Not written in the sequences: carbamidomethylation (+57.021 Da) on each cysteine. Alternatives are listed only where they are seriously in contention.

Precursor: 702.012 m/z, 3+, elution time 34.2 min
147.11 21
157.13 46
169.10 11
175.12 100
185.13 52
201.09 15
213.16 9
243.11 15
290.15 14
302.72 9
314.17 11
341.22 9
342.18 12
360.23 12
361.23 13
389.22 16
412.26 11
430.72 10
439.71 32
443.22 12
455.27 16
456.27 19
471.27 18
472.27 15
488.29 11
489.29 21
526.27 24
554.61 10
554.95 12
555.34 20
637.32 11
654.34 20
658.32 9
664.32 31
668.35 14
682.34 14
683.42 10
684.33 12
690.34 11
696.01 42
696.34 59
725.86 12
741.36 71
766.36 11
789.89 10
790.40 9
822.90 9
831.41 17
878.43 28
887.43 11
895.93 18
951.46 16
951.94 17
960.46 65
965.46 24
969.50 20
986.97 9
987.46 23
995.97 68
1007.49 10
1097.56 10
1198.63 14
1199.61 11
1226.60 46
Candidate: LAEELRQEQEHSQHVDR
Estimated confidence: secure
Modifications: none; Formula: C86H138N30O32; Monoisotopic mass: 2103.0093 Da; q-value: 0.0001; Taxon: Caenorhabditis elegans; Order taken from the database: L5-E8
Fragment matches:
* 175.12 = y(1)
* 741.36 = y(6)
* 995.97 = y(16)++
* 960.46 = y(15)++
* 696.34 = parent-NH3+++
* 185.13 = b(2)
* 1226.60 = b(10)
* 157.13 = a(2)
* 696.01 = parent-H2O+++
* 439.71 = y(7)++
* 664.32 = y(16)+++
* 878.43 = y(7)
* 526.27 = y(4)
* 965.46 = b(16)++
* 987.46 = y(16)-NH3++
* 654.34 = y(5)
* 969.50 = b(8)
* 895.93 = y(14)++
* 831.41 = y(13)++
* 951.94 = y(15)-NH3++
* 951.46 = y(15)-H2O++
* 389.22 = y(3)
* 201.09 = AE internal
* 682.34 = b(11)++
* 290.15 = y(2)
* 725.86 = b(12)++
* 443.22 = b(4)
* 314.17 = b(3)
* 887.43 = y(14)-NH3++
* 766.36 = y(12)-NH3++
* 637.32 = y(5)-NH3
* 430.72 = y(7)-H2O++
* 789.89 = b(13)++
* 1097.56 = b(9)
* 822.90 = y(13)-NH3++
* 986.97 = y(16)-H2O++

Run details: Species in the dataset: Caenorhabditis elegans and Homo sapiens. Enzyme used for proteolysis: trypsin. The mass spectrometer used was Q Exactive HF, with HCD as the fragmentation method.